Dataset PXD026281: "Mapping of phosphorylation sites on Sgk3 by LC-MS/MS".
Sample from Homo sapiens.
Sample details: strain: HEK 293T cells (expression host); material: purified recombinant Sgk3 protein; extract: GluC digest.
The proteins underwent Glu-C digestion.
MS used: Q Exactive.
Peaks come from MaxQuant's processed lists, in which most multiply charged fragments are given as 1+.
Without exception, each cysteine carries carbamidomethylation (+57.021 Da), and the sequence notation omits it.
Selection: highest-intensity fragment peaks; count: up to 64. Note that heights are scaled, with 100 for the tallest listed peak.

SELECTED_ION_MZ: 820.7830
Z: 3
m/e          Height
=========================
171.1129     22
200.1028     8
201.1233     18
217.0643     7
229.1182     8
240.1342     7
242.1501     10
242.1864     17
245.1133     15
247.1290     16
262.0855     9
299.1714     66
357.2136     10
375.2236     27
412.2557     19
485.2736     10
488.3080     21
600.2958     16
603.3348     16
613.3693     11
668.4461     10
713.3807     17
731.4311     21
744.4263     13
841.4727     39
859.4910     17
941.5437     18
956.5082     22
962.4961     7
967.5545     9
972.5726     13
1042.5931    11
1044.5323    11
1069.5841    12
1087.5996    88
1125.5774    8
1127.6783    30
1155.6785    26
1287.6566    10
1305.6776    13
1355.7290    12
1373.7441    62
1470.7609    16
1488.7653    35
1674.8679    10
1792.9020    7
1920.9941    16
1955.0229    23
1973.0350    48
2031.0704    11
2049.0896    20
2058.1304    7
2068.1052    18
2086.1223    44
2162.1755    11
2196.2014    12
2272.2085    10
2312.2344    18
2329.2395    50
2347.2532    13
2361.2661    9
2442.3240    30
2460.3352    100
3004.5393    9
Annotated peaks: {"247.1290": "y(2)", "375.2236": "y(3)", "488.3080": "y(4)", "603.3348": "y(5)", "731.4311": "y(6)", "859.4910": "y(7)", "972.5726": "y(8)", "1087.5996": "y(9)", "1305.6776": "y(10)", "1792.9020": "y(15)", "1920.9941": "y(16)", "2049.0896": "y(17)", "2162.1755": "y(18)", "2361.2661": "y(20)", "171.1129": "b(2)", "299.1714": "b(3)", "412.2557": "b(4)", "668.4461": "b(6)", "941.5437": "b(9)", "1042.5931": "b(10)", "1155.6785": "b(11)", "1373.7441": "b(12)", "1488.7653": "b(13)", "1973.0350": "b(17)", "2086.1223": "b(18)", "2329.2395": "b(20)", "229.1182": "y(2)-H2O", "357.2136": "y(3)-H2O", "841.4727": "y(7)-H2O", "1069.5841": "y(9)-H2O", "1287.6566": "y(10)-H2O", "2031.0704": "y(17)-H2O", "2272.2085": "y(19)-H2O", "1355.7290": "b(12)-H2O", "1470.7609": "b(13)-H2O", "1955.0229": "b(17)-H2O", "2068.1052": "b(18)-H2O", "2196.2014": "b(19)-H2O", "2312.2344": "b(20)-NH3", "1127.6783": "a(11)", "2058.1304": "a(18)", "2460.3352": "precursor", "200.1028": "internal-AQ", "242.1501": "internal-QL", "242.1864": "internal-LK", "485.2736": "internal-DIQK"}
First choice: VAQLKKSADTLW(diox)DIQKDLKDL - probable
Mods: dioxidation on W12 | Chemical formula: C109H182N28O36 | Precursor mass error: +0.0 ppm | Share of listed intensity explained: 82% | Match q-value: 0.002 | Protein match: L-lactate dehydrogenase B chain (LDHB, P07195) | Taxon: Homo sapiens | Measured neutral mass: 2459.327 Da | Residues whose order the peaks leave open: S7-D9